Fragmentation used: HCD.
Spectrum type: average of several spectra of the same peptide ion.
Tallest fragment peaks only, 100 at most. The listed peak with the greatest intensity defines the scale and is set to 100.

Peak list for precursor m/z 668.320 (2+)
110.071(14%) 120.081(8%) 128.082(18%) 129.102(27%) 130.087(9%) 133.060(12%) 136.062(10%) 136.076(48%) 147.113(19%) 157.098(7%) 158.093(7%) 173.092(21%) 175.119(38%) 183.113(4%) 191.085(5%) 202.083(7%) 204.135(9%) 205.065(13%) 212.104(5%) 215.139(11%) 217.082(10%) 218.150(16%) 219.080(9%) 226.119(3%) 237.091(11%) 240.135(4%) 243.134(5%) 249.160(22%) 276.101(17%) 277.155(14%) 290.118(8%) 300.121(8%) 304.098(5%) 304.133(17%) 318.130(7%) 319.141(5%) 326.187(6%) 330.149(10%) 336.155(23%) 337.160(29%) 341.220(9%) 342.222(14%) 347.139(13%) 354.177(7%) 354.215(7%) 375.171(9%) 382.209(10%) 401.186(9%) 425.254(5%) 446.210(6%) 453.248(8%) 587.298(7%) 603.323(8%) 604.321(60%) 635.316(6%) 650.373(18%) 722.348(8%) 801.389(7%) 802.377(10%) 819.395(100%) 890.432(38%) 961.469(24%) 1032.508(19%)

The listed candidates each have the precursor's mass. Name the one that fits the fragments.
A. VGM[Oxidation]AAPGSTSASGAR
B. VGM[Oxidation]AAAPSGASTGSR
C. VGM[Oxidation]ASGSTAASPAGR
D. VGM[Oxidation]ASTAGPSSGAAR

VGM[Oxidation]AAAPSGASTGSR, choice B. The number of matched b and y ions is 8 for A, 11 for B, 6 for C and 6 for D.

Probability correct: 99%
Annotation: 175.119 = y1, 635.316 = y7, 722.348 = y8, 819.395 = y9, 890.432 = y10, 961.469 = y11, 1032.508 = y12, 157.098 = b2, 304.133 = b3, 375.171 = b4, 446.210 = b5, 158.093 = y1-NH3, 801.389 = y9-H2O, 802.377 = y9-NH3, 240.135 = b3-CH4SO, 382.209 = b5-CH4SO, 453.248 = b6-CH4SO, 129.102 = a2, 276.101 = int GM[Oxidation]A, 290.118 = int M[Oxidation]AA, 347.139 = int GM[Oxidation]AA